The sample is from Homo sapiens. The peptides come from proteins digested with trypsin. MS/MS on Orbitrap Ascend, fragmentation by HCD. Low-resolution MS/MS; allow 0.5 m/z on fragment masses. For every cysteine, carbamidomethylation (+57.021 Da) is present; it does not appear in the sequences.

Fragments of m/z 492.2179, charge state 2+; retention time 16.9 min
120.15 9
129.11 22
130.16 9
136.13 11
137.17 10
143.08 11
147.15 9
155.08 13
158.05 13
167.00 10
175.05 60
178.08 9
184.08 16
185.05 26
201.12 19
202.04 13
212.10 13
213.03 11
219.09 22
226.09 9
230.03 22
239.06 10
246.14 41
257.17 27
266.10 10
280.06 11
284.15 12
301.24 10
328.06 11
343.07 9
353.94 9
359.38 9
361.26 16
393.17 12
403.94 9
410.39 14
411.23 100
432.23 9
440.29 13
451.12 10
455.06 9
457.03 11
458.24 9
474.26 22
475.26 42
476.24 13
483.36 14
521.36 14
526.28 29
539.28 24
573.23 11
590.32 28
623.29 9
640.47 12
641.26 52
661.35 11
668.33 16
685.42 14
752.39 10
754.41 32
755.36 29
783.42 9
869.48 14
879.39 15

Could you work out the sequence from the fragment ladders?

The precursor has m/z 492.2179 and charge 2+, which gives a neutral mass of 982.421 Da.

The y ions, taken from the C-terminus, build up from water plus a proton (19.018):
y ion 185.05: +166.03 = residues left unassigned
y ion 411.23: +226.18 = a gap, perhaps E + P, or L/I + L/I
y ion 526.28: +115.05 = D
y ion 641.26: +114.98 = D
y ion 754.41: +113.15 = L/I
y ion 869.48: +115.07 = D
Step from the final y ion to the whole peptide (MH+): 113.95 = N

For the b series, read from the N-terminus and start from a proton (1.007):
b2 230.03: +229.02 = a gap, perhaps D + N, or K/Q + T
b3 343.07: +113.04 = L/I
b5 573.23: +230.16 = a gap, perhaps D + D, or E + T, or M + V
MH+ - H2O - last b ion: 392.19 = residues left unassigned

Partial sequence: NDLDD{226.18}{166.03}. L = Leu or Ile.

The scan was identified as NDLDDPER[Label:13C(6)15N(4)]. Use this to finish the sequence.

226.18 Da is PE, whose residues add up to 226.095.
166.03 Da is R[Label:13C(6)15N(4)], whose residues add up to 166.109.
Peptide mass: 982.423 Da (calculated).

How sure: very strong, 99%
Marked peaks: y1 (185.05) | b2-H2O (212.10) | b2 (230.03) | b3 (343.07) | y3-H2O (393.17) | y3 (411.23) | precursor-H2O^2+ (483.36) | y4 (526.28) | b5 (573.23) | y5-H2O (623.29) | y5 (641.26) | y6 (754.41) | y7 (869.48)